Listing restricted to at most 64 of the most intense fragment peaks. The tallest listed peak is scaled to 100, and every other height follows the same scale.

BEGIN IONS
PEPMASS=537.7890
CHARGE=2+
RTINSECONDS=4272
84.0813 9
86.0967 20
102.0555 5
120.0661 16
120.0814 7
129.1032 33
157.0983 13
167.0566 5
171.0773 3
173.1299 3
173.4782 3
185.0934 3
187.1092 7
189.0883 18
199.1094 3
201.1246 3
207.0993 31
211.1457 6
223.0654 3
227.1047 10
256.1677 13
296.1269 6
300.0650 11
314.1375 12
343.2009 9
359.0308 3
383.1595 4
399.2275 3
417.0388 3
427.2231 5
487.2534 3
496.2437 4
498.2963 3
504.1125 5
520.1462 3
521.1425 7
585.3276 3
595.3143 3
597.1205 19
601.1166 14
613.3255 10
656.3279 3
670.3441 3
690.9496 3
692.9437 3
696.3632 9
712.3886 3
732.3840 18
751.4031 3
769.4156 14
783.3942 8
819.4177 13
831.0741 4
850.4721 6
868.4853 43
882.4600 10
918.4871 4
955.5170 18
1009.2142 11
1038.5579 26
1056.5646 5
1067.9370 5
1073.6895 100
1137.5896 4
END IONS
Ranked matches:
1. GVVSPESLVST, very strong, 99%
Mods: none; Chemical formula: C46H79N11O18; Calculated mass: 1073.5605 Da; Taxon: Homo sapiens
Peak labels: 86.10 (imm. L/I), 102.06 (y1-H2O), 120.07 (y1), 129.10 (a2), 157.10 (b2), 173.13 (internal-SL-CO), 185.09 (internal-SP), 187.11 (internal-VS), 189.09 (y2-H2O), 199.11 (internal-PE-CO), 201.12 (internal-SL), 207.10 (y2), 227.10 (internal-PE), 256.17 (b3), 296.13 (internal-SPE-H2O), 314.14 (internal-SPE), 343.20 (b4), 427.22 (internal-PESL), 613.33 (internal-PESLVS), 656.33 (b7), 732.38 (y7), 751.40 (b8-H2O), 769.42 (b8), 819.42 (y8), 850.47 (b9-H2O), 868.49 (b9), 918.49 (y9), 955.52 (b10)

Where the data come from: The sample under study is from Homo sapiens. Sample conditions: run type: fraction series; strain: SK-N-MC expressing HLA-A*02:01; material: cells; health: Ewing sarcoma; treatment: untreated; extract: HLA class I peptides (bb7.2 immunoprecipitation); fraction: 9. The peptides went into the measurement without being digested by a protease. Spectra from Orbitrap Fusion.